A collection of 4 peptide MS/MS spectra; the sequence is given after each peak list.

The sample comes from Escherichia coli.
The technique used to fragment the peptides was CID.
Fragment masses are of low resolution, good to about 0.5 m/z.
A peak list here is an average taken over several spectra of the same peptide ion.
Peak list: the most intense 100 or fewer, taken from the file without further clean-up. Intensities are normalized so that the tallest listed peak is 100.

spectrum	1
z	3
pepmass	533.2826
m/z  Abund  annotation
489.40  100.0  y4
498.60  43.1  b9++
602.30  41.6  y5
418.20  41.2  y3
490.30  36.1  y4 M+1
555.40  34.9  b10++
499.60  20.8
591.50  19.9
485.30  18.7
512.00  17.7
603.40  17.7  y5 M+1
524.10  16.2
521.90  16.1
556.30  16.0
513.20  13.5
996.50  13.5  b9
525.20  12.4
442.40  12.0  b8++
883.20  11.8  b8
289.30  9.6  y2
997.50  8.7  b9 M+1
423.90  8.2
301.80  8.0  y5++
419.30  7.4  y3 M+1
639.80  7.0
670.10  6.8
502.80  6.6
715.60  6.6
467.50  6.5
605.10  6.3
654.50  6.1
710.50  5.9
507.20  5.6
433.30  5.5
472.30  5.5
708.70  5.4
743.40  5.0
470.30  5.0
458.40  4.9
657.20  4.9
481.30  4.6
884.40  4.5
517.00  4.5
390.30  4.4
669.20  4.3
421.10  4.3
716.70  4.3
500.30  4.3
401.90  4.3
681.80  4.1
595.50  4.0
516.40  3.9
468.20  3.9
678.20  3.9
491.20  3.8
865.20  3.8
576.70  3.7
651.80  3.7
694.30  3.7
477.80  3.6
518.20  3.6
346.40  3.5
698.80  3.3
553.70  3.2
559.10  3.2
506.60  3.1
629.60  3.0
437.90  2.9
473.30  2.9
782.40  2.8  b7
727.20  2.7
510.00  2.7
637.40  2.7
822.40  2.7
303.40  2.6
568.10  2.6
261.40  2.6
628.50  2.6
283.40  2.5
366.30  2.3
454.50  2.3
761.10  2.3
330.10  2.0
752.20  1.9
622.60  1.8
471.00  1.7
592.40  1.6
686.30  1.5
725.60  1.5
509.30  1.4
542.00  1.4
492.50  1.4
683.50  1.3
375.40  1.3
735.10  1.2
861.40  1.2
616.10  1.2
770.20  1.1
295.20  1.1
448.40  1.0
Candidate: LPGHEFTTLLAENR (99%)
Explained intensity: 48%
Cleavages seen: 6 of 13

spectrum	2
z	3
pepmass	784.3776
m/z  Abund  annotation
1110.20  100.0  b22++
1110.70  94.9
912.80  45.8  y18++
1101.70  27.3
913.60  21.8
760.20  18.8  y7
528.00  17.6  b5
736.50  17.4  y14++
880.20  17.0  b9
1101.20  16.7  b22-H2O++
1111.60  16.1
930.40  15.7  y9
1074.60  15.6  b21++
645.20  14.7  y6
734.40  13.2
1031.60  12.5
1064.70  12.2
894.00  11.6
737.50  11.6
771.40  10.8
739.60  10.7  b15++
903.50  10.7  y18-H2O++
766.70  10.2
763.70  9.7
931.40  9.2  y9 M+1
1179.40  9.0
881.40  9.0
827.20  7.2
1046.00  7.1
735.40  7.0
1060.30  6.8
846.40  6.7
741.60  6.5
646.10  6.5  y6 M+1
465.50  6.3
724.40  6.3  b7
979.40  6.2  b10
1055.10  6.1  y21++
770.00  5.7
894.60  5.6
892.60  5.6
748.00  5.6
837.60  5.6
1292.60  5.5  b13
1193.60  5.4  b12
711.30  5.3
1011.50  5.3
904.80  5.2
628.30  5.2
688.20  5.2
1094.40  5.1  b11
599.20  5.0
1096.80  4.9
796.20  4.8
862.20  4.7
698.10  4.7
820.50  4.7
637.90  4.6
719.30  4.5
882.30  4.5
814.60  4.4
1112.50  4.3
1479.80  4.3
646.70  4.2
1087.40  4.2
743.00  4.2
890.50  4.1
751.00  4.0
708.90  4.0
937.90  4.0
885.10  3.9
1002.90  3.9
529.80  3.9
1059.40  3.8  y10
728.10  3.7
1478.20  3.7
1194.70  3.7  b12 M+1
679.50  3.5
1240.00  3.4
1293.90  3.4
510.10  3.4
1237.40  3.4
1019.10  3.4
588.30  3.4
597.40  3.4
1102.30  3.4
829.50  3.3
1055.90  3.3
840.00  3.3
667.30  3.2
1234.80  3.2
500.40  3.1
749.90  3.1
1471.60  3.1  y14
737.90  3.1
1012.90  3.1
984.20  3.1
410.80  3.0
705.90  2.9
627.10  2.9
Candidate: LEDGLPVGVVDVVEGLDGC(+57.02)HSAN (99%)
Explained intensity: 40%
Cleavages seen: 14 of 22

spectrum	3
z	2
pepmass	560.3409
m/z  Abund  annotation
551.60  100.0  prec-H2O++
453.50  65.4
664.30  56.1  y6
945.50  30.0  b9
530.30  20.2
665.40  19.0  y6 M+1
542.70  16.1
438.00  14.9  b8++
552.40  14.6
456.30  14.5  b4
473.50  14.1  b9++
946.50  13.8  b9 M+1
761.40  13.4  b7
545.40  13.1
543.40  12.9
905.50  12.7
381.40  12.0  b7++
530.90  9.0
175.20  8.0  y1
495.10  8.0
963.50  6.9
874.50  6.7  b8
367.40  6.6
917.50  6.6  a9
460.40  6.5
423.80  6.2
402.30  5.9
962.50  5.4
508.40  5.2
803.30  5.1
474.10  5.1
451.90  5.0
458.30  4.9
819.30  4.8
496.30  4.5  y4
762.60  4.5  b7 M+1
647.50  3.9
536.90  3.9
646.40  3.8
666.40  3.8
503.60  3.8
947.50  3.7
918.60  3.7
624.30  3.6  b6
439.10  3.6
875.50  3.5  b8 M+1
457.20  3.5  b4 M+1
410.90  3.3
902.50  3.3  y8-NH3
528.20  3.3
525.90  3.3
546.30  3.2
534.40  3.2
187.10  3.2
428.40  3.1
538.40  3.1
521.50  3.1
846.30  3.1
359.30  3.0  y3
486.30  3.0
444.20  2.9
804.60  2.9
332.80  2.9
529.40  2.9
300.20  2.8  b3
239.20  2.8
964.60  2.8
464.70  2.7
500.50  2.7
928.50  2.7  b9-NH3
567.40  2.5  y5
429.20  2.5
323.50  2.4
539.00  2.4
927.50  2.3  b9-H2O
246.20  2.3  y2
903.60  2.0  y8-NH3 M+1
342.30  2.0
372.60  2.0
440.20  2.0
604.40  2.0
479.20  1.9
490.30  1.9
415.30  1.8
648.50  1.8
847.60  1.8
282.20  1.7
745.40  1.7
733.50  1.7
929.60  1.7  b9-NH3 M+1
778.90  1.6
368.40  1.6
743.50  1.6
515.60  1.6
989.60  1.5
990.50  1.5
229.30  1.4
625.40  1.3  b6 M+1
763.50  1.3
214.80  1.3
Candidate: LSVRPAHLAR (99%)
Explained intensity: 49%
Cleavages seen: 7 of 9

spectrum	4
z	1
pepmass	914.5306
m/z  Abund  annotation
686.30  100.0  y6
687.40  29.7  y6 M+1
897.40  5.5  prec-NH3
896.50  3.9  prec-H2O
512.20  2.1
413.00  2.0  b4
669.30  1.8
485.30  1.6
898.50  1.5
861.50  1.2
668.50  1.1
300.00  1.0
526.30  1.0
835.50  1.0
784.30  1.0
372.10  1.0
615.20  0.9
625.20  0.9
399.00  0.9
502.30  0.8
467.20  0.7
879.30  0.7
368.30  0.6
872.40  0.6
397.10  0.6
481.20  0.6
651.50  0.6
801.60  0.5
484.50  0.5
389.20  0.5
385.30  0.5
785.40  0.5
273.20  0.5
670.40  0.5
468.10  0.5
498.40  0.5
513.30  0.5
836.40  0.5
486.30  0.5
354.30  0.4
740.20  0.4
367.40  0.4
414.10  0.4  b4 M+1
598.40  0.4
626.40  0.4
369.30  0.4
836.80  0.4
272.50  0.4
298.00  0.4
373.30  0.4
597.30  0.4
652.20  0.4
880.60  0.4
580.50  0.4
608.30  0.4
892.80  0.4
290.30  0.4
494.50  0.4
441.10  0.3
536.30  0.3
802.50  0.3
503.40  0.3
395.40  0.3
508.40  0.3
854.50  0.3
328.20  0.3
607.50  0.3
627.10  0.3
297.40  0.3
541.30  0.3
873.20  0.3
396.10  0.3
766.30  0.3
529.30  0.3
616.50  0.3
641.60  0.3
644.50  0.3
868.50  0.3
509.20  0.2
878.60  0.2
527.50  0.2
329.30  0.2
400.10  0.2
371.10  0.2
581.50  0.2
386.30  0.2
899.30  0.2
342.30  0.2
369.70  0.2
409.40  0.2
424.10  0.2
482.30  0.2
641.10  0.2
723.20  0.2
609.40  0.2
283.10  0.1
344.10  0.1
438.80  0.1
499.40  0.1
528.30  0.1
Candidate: IDAILVDR (98%)
Explained intensity: 76%
Cleavages seen: 2 of 7